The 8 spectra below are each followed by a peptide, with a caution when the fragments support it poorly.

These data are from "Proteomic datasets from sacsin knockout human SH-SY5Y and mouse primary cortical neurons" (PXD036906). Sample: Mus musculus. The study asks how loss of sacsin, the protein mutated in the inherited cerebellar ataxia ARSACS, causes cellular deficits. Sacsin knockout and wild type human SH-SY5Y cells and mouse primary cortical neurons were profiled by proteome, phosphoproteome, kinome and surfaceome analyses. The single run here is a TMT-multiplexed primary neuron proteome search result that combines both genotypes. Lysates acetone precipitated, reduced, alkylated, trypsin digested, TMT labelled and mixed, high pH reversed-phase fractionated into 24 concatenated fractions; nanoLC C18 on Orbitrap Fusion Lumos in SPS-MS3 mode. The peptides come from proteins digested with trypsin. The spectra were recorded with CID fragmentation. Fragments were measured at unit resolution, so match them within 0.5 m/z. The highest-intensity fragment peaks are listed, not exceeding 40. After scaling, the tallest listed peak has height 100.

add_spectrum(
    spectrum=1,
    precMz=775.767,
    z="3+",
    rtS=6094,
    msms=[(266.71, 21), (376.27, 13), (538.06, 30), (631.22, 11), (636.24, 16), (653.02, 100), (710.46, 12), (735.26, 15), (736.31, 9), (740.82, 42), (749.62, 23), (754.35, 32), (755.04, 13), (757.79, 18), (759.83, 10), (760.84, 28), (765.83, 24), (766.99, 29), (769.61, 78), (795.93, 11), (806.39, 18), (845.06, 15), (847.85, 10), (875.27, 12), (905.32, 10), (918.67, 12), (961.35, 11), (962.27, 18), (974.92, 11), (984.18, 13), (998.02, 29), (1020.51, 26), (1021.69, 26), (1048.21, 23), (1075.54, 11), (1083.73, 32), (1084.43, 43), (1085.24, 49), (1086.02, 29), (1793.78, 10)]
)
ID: [+229.1629]-TASFVAVDTELSGLGDRK[+229.1629] as its M+1 isotope (prob. 0.99)
Protein match: Target of EGR1 protein 1 (Toe1, Q9D2E2); Position in protein: 57-74; Organism: Mus musculus; Measured neutral mass: 2324.279 Da (M+1 peak); Order taken from the database: T9-E10, S12-G13, L14-D16
Explained peaks:
  376.27 y1
  266.71 y2++
  961.35 y7
  538.06 y8++
  653.02 y10++
  710.46 y11++
  759.83 y12++
  795.93 y13++
  845.06 y14++
  918.67 y15++
  962.27 y16++
  998.02 y17++
  636.24 b4
  735.26 b5
  806.39 b6
  905.32 b7
  1020.51 b8
  754.35 b13++
  974.92 b17++
  769.61 prec-H2O+++
  736.31 b5 13C

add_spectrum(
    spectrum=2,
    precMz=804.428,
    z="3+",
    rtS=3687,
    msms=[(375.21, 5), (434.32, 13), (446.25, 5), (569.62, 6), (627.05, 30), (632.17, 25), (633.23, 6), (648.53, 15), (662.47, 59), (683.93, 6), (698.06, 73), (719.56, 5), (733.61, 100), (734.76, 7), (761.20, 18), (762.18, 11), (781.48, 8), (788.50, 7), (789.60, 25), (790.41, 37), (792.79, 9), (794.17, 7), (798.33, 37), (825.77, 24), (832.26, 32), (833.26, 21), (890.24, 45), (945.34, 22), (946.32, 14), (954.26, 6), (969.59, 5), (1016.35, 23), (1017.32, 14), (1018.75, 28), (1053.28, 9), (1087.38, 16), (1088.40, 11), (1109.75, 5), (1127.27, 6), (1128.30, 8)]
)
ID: [+229.1629]-SRPAPESPSNAAALAEWASIR as its M+1 isotope (prob. 0.99)
Protein match: Capping protein-inhibiting regulator of actin dynamics (Cracd, Q5PR69); Position in protein: 724-744; Organism: Mus musculus; Measured neutral mass: 2410.262 Da (M+1 peak); Order taken from the database: S1-R2, P3-E6, P8-S9, S19-R21
Explained peaks:
  375.21 y3
  446.25 y4
  632.17 y5
  761.20 y6
  832.26 y7
  945.34 y8
  1016.35 y9
  1087.38 y10
  969.59 y19++
  434.32 b6++
  954.26 b7
  569.62 b9++
  627.05 b10++
  662.47 b11++
  698.06 b12++
  733.61 b13++
  790.41 b14++
  825.77 b15++
  890.24 b16++
  1018.75 b18++
  633.23 y5 13C
  762.18 y6 13C
  833.26 y7 13C
  946.32 y8 13C
  1017.32 y9 13C
  1088.40 y10 13C

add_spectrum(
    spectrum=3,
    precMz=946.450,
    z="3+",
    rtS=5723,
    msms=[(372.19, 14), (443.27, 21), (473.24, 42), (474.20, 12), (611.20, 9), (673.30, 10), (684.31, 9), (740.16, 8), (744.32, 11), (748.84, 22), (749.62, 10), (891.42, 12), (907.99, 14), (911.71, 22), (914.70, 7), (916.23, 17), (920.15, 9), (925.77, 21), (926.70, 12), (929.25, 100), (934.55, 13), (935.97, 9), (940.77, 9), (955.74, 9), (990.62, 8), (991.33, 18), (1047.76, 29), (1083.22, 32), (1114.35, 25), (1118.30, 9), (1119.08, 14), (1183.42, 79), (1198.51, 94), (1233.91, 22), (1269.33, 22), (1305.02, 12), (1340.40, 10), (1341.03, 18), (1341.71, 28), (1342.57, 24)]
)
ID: [+229.1629]-AAAPAPEEEMDEC[+57.0215]EQALAAEPK[+229.1629] plus a sodium ion in place of a proton (+21.982 Da), site not determined (prob. 0.40)
Measured neutral mass: 2836.328 Da
Explained peaks:
  473.24 y2
  673.30 y4
  744.32 y5
  684.31 y10++
  748.84 y11++
  1114.35 y17++
  1198.51 y19++
  1233.91 y20++
  1269.33 y21++
  372.19 b2
  443.27 b3
  611.20 b5
  1341.71 b11
  891.42 b14++
  955.74 b15++
  991.33 b16++
  1047.76 b17++
  1083.22 b18++
  1118.30 b19++
  1183.42 b20++
  940.77 prec-H2O+++
  474.20 y2 13C
  1342.57 b11 13C

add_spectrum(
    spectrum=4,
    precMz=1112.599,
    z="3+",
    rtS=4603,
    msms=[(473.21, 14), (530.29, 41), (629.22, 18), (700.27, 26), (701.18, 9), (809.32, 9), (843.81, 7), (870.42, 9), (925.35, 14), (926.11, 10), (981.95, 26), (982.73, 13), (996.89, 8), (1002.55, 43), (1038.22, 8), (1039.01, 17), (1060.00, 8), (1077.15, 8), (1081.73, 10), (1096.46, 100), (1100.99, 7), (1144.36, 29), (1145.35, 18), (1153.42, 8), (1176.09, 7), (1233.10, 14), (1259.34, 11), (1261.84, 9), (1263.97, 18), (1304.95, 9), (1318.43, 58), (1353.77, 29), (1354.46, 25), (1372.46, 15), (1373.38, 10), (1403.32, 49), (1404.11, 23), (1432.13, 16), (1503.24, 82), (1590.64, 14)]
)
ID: [+229.1629]-TPPQRPPPQGC[+57.0215]LQYILDC[+57.0215]NGIAVGPK[+229.1629] as its M+1 isotope (prob. 0.99)
Protein match: Isoform IIb of Synapsin-2 (Syn2, Q64332-2); Position in protein: 449-474; Organism: Mus musculus; Measured neutral mass: 3334.775 Da (M+1 peak); Order taken from the database: P2-R5, P6-Q13, P25-K26
Explained peaks:
  473.21 y2
  530.29 y3
  629.22 y4
  700.27 y5
  870.42 y7
  1144.36 y9
  1259.34 y10
  1372.46 y11
  1263.97 y21++
  1503.24 y25++
  1002.55 y25+++
  809.32 b5
  843.81 b13++
  925.35 b14++
  981.95 b15++
  1039.01 b16++
  1096.46 b17++
  1176.09 b18++
  1233.10 b19++
  1261.84 b20++
  1318.43 b21++
  1353.77 b22++
  1403.32 b23++
  1432.13 b24++
  1354.46 y11-H2O
  701.18 y5 13C
  1145.35 y9 13C
  1373.38 y11 13C

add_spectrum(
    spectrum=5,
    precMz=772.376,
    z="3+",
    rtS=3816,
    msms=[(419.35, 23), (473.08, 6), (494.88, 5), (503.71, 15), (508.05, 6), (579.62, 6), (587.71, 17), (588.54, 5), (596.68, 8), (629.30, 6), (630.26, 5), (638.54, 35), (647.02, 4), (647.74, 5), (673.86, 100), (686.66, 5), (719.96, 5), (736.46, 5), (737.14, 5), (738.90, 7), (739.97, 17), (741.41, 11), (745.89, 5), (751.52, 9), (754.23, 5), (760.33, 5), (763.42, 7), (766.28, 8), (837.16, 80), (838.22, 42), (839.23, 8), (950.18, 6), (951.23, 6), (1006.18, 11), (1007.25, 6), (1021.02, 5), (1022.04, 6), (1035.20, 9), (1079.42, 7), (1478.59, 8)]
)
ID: [+229.1629]-YDPDANTWTALPPMHEAR as its M+1 isotope (prob. 0.85)
Protein match: Gigaxonin (Gan, Q8CA72); Position in protein: 347-364; Organism: Mus musculus; Measured neutral mass: 2314.106 Da (M+1 peak); Order taken from the database: Y1-D2, P3-D4, A5-T7, W8-T9, P13-E16, A17-R18
Explained peaks:
  739.97 y6
  837.16 y7
  419.35 y7++
  950.18 y8
  508.05 b2
  719.96 b4
  1006.18 b7
  503.71 b7++
  647.02 b9++
  1035.20 b16++
  638.54 b9-H2O++
  673.86 b10-H2O++
  838.22 y7 13C
  1007.25 b7 13C

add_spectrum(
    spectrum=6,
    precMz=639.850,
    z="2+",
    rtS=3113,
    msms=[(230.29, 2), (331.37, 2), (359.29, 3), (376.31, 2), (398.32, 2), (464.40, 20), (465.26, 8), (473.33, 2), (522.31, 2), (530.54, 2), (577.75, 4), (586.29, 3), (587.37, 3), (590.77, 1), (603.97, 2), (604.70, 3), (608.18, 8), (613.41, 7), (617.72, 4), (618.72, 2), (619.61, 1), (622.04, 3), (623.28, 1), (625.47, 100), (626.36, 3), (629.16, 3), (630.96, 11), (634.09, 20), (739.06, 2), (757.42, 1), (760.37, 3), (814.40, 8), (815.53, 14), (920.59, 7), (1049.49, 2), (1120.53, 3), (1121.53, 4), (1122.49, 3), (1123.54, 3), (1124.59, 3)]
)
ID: [+229.1629]-EINIDSTTR as its M+1 isotope (prob. 0.25)
Measured neutral mass: 1277.685 Da (M+1 peak)
Explained peaks:
  464.40 y4
  586.29 b3
  814.40 b5
  465.26 y4 13C

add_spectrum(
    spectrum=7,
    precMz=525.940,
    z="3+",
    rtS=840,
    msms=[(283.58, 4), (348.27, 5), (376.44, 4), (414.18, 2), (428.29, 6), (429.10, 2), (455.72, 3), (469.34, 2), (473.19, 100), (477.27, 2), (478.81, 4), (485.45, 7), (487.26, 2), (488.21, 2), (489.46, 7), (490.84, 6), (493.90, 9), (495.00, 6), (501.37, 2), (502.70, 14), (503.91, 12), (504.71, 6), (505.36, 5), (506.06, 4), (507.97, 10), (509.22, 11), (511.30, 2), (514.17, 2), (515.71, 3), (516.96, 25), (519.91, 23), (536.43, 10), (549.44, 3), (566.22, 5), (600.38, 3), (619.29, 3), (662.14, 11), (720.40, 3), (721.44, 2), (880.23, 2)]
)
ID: [+229.1629]-AQHEC[+57.0215]TDQK[+229.1629] as its M+1 isotope (prob. 0.99)
Protein match: Repulsive guidance molecule B (Rgmb, Q7TQ33); Position in protein: 225-233; Organism: Mus musculus; Measured neutral mass: 1574.798 Da (M+1 peak); Order taken from the database: A1-H3
Explained peaks:
  376.44 y1
  619.29 y3
  720.40 y4
  505.36 y6++
  566.22 b3
  283.58 b3++
  348.27 b4++
  428.29 b5++
  478.81 b6++
  536.43 b7++
  600.38 b8++
  519.91 prec-H2O+++
  721.44 y4 13C

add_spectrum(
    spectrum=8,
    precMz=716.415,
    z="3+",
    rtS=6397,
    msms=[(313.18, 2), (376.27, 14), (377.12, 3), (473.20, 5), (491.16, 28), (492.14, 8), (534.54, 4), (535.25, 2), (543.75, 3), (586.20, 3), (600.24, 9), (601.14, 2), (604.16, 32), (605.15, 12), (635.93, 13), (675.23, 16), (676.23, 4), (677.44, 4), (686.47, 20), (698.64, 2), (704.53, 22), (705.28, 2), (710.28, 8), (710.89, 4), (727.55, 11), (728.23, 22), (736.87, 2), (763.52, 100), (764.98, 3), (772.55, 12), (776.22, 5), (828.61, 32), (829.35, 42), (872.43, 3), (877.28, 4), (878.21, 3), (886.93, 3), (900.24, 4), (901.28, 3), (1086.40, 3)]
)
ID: [+229.1629]-PSSTAAGVSVIATTALDK[+229.1629] (prob. 0.90)
Protein match: Serine/threonine-protein kinase DCLK1 (Dclk1, Q9JLM8); Position in protein: 691-708; Organism: Mus musculus; Measured neutral mass: 2146.223 Da; Order taken from the database: P1-V8, S9-V10
Explained peaks:
  376.27 y1
  491.16 y2
  604.16 y3
  675.23 y4
  776.22 y5
  877.28 y6
  900.24 b8
  1086.40 b10
  543.75 b10++
  600.24 b11++
  635.93 b12++
  686.47 b13++
  736.87 b14++
  772.55 b15++
  829.35 b16++
  586.20 y3-H2O
  763.52 b15-H2O++
  728.23 b14-H2O++ or b14-NH3++
  710.28 prec-H2O+++
  377.12 y1 13C
  492.14 y2 13C
  605.15 y3 13C
  676.23 y4 13C